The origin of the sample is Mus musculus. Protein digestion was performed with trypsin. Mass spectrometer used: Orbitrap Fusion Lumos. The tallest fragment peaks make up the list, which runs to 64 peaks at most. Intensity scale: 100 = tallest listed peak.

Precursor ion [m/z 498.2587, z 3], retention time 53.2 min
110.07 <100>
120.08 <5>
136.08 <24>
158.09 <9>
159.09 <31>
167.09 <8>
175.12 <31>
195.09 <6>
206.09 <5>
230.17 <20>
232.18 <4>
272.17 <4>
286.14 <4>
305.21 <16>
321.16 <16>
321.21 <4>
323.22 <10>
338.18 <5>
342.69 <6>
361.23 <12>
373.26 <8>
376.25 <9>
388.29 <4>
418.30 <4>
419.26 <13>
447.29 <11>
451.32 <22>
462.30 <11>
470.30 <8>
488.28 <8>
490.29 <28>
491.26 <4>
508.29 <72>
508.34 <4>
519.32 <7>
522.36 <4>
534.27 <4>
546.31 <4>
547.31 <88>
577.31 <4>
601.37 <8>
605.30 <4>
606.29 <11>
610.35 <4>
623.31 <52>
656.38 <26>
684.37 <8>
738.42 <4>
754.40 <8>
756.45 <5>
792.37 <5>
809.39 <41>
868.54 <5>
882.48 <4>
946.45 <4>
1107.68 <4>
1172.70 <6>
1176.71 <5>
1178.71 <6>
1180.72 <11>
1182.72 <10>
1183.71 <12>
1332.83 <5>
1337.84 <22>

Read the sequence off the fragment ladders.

With a charge of 3+, the precursor at m/z 498.2587 amounts to 1491.754 Da as a neutral molecule.

With water plus a proton (19.018) as the starting point, the y ladder from the C-terminus reads:
y1 175.12: +156.10 = R
y2 338.18: +163.06 = Y
y4 508.29: +170.11 = a gap consistent with A + V, or G + L/I
y5 623.31: +115.02 = perhaps D
y6 809.39: +186.08 = W
y7 946.45: +137.06 = H
From the end of the y ladder to the whole peptide (MH+): 546.31 = a gap consistent with N + Q, after taking off the terminal +304.21

b series, N-terminal end first, starting from the mass of a proton (1.007):
b ion 419.26: +418.25 = perhaps N, or G + G, after taking off the terminal +304.21
b ion 490.29: +71.03 = A
b ion 547.31: +57.02 = G
b ion 684.37: +137.06 = H

Putting the steps together: <418.25>AGHW<115.02><170.11>YR. This is not a full sequence.

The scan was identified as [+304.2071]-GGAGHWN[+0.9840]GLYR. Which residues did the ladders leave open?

[+304.2071]-GG accounts for the 418.25 gap (calc. 418.250).
N[+0.9840] accounts for the 115.02 gap (calc. 115.027).
GL accounts for the 170.11 gap (calc. 170.106).
Peptide mass: 1491.754 Da (calculated).

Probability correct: 99%
Matched peaks: 175.12 [y1+], 338.18 [y2+], 508.29 [y4+], 623.31 [y5+], 809.39 [y6+], 946.45 [y7+], 419.26 [b2+], 490.29 [b3+], 547.31 [b4+], 684.37 [b5+], 342.69 [b5++], 158.09 [y1-NH3+], 321.16 [y2-NH3+], 491.26 [y4-NH3+], 606.29 [y5-NH3+], 792.37 [y6-NH3+], 462.30 [a3+], 519.32 [a4+], 656.38 [a5+], 167.09 [internal GH-CO], 195.09 [internal GH], 286.14 [internal N[+0.9840]GL], 110.07 [imm(H)], 136.08 [imm(Y)], 159.09 [imm(W)], 305.21 [tag ion]